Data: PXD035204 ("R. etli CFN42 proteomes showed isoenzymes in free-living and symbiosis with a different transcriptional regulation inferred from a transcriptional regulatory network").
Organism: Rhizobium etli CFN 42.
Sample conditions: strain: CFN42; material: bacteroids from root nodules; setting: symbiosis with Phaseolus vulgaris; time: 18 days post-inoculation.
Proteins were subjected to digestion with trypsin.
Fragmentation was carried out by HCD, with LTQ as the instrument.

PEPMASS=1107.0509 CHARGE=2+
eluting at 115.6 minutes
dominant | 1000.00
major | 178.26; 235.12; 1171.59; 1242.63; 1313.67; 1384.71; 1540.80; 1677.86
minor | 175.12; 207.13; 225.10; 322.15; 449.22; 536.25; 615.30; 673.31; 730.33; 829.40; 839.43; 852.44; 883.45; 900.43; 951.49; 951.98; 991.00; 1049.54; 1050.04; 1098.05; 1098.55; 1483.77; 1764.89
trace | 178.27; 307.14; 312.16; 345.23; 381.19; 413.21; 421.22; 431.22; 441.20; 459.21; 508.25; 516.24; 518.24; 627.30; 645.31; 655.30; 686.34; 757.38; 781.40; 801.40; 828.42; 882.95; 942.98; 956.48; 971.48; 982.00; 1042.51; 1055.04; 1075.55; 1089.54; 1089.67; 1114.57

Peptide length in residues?
It has 21 residues.

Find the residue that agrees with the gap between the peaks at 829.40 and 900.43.
Observed difference: 71.03. Matching residue: alanine (A). Residue mass: 71.04.

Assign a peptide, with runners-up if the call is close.
DVPHSHGVAAAGYVASWYAVR
Assignment confidence: 99%

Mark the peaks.
175.12: y1, 207.13: PH-CO internal, 225.10: HS internal, 235.12: PH internal, 312.16: b3, 322.15: PHS internal, 345.23: y3, 381.19: SHGV internal, 421.22: a4, 449.22: b4, 459.21: PHSH internal, 508.25: a5, 516.24: PHSHG internal, 518.24: b5-H2O, 536.25: b5, 615.30: PHSHGV internal, 645.31: a6, 655.30: b6-H2O, 673.31: b6, 730.33: b7, 781.40: y6, 801.40: a8, 829.40: b8, 839.43: y16 2+, 852.44: y7, 882.95: y17 2+, 883.45: y17 2+ iso1, 900.43: b9, 971.48: b10, 991.00: y19-H2O 2+, 1000.00: y19 2+, 1042.51: b11, 1049.54: y20 2+, 1050.04: y20 2+ iso1, 1098.05: p-H2O 2+, 1098.55: p-H2O 2+ iso1, 1114.57: y9, 1171.59: y10, 1242.63: y11, 1313.67: y12, 1384.71: y13, 1483.77: y14, 1540.80: y15, 1677.86: y16, 1764.89: y17

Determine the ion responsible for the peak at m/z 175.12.
m/z 175.12: y1, the last residue (R), charge 1+.

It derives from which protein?
Hypothetical conserved protein (RHE_PD00034, Q8KKW4), residues 109 to 129.

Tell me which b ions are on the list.
b3, b4, b5, b6, b7, b8, b9, b10 and b11.